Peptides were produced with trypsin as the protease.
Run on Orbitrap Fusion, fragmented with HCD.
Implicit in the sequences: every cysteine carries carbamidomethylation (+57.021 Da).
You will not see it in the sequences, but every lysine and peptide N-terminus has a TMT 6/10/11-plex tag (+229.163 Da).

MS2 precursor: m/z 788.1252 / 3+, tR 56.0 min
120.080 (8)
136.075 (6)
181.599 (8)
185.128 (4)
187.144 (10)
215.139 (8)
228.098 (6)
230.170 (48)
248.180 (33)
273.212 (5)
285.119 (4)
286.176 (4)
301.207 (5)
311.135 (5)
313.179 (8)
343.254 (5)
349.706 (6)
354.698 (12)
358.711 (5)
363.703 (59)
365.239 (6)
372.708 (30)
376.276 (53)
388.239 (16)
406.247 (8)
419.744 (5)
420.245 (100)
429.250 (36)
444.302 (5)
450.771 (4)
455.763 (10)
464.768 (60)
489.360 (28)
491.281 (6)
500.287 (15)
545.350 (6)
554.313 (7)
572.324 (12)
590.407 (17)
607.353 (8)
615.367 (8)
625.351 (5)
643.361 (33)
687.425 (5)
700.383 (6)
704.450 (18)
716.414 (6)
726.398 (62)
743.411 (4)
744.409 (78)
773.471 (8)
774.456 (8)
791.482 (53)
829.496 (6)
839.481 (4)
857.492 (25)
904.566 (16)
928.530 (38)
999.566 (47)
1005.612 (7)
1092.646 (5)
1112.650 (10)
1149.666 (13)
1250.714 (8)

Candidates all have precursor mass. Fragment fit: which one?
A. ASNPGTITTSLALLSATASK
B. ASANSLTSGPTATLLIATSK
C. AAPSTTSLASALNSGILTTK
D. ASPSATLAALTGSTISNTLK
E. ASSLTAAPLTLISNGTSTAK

D, ASPSATLAALTGSTISNTLK. Counting the matched b and y ions gives 3 for A, 3 for B, 2 for C, 19 for D and 5 for E.

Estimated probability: 99%
Assigned peaks: 185.13 internal LA, 187.14 internal TL-CO, 215.14 internal TL, 230.17 tag ion, 273.21 a1, 286.18 internal ATL, 301.21 b1, 376.28 y1, 388.24 b2, 489.36 y2, 554.31 b4-H2O, 572.32 b4, 590.41 y3, 615.37 a5, 625.35 b5-H2O, 643.36 b5, 687.43 y4-NH3, 704.45 y4, 716.41 a6, 726.40 b6-H2O, 744.41 b6, 773.47 y5-H2O, 774.46 y5-NH3, 791.48 y5, 829.50 a7, 839.48 b7-H2O, 857.49 b7, 904.57 y6, 928.53 b8, 999.57 b9, 1005.61 y7, 1092.65 y8, 1112.65 b10, 1149.67 y9, 1250.71 y10